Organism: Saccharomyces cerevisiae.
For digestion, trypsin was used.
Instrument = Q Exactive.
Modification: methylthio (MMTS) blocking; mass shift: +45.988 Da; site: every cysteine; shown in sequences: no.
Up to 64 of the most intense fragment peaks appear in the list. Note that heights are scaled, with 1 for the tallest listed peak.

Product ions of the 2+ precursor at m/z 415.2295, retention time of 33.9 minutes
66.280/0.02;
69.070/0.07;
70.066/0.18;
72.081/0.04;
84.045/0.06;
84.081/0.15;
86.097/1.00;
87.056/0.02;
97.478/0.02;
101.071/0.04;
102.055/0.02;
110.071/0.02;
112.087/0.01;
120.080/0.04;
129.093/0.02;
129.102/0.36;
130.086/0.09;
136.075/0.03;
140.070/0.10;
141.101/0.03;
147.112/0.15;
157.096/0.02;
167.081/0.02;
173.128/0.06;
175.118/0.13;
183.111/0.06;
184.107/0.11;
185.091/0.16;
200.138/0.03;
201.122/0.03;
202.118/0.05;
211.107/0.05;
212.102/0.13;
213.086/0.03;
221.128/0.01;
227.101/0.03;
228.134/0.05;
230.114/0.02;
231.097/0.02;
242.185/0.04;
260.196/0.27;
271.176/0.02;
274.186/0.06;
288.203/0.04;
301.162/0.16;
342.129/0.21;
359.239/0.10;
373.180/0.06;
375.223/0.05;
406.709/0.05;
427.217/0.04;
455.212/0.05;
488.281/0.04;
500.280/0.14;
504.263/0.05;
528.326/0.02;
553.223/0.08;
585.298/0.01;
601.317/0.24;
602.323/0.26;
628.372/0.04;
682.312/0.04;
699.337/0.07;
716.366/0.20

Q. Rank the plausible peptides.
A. INNEAIR, 0.99

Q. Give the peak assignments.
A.
y1: 175.118
y2: 288.203
y3: 359.239
y4: 488.281
y5: 602.323
y6: 716.366
b2: 228.134
y2-17: 271.176
y5-17: 585.298
y6-17: 699.337
b2-17: 211.107
a2: 200.138
imm E-18: 84.045
imm L/I: 86.097
imm N: 87.056
imm E: 102.055
imm R-17: 112.087